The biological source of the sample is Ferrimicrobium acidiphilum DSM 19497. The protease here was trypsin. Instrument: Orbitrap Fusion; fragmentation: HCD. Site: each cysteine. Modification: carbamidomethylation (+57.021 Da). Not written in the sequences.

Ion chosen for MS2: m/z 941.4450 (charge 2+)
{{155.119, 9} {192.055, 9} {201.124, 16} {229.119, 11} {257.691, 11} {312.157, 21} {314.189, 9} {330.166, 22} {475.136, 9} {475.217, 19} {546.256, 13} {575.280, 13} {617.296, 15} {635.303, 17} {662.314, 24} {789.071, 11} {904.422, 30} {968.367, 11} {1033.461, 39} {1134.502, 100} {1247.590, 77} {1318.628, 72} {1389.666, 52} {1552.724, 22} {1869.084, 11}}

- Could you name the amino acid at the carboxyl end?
  A (alanine).

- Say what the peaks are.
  {"y5": 575.280, "y6 +S": 662.314, "y8 +NQ": 904.422, "y9 +E": 1033.461, "y10 +T": 1134.502, "y11 +L": 1247.590, "y12 +A": 1318.628, "y13 +A": 1389.666, "y14 +Y": 1552.724, "b2 +DI": 229.119, "b3 +T": 330.166, "b6 +YAA": 635.303, "b3-H2O": 312.157, "b4-H2O": 475.217, "b5-H2O": 546.256, "b6-H2O": 617.296, "a2": 201.124}

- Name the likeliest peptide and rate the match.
    DITYAALTENQSAEREA, probability 0.99

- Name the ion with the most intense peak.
  m/z 1134.502 represents y10, namely the last 10 residues (TENQSAEREA), charge 1+.

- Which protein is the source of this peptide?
  Acetate--CoA ligase (acsA2, A0A0D8FRT3), residues 235 to 251.